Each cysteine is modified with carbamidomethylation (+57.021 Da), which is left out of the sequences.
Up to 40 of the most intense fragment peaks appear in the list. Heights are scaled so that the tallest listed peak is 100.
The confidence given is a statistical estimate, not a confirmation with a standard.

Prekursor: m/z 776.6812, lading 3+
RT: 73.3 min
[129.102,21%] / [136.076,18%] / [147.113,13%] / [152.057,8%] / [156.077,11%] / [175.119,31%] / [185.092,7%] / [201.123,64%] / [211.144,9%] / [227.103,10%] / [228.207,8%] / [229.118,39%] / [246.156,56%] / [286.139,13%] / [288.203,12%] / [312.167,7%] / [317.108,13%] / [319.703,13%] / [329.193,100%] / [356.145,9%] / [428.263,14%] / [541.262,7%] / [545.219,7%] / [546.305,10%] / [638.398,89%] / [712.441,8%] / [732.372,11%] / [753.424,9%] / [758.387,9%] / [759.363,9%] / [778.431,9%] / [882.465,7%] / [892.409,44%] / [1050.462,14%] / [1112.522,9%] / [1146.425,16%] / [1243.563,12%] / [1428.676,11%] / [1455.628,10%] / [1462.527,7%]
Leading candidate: VEGSGDPEEGKMDDEDPLVPGR (firm)
Modified residues: none | Molecular formula: C95H150N26O40S | Theoretical neutral mass: 2327.0223 Da | Error: -0.2 ppm | Bonds covered: 12 of 21 | Protein: Non-receptor tyrosine-protein kinase TYK2 (TYK2, P29597) | Taxon: Homo sapiens | Residues whose order the peaks leave open: V1-E2, S4-D6, P7-E9, G10-K11, P17-L18, P20-G21
Annotated peaks: 175.119 (y1) | 201.123 (a2) | 211.144 (internal PL) | 227.103 (internal PE) | 229.118 (b2) | 286.139 (b3) | 312.167 (y3-NH3) | 317.108 (internal GSGD) | 319.703 (y6(2+)) | 329.193 (y3) | 356.145 (internal PEE) | 428.263 (y4) | 541.262 (internal PEEGK) | 545.219 (b6) | 638.398 (y6) | 753.424 (y7) | 882.465 (y8) | 892.409 (y16(2+)) | 1050.462 (y20(2+)) | 1112.522 (y10) | 1243.563 (y11) | 1428.676 (y13)

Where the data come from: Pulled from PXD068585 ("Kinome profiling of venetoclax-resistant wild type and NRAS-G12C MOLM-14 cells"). The sample originates from Homo sapiens. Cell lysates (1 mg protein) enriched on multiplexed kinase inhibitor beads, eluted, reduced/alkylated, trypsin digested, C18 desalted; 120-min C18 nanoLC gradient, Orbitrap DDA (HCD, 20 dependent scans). Recorded for this sample: strain: MOLM-14; material: cells; genotype: NRAS G12C; extract: multiplexed kinase inhibitor bead enrichment. The protein sample was treated with trypsin for digestion. Acquisition: HCD on Q Exactive HF.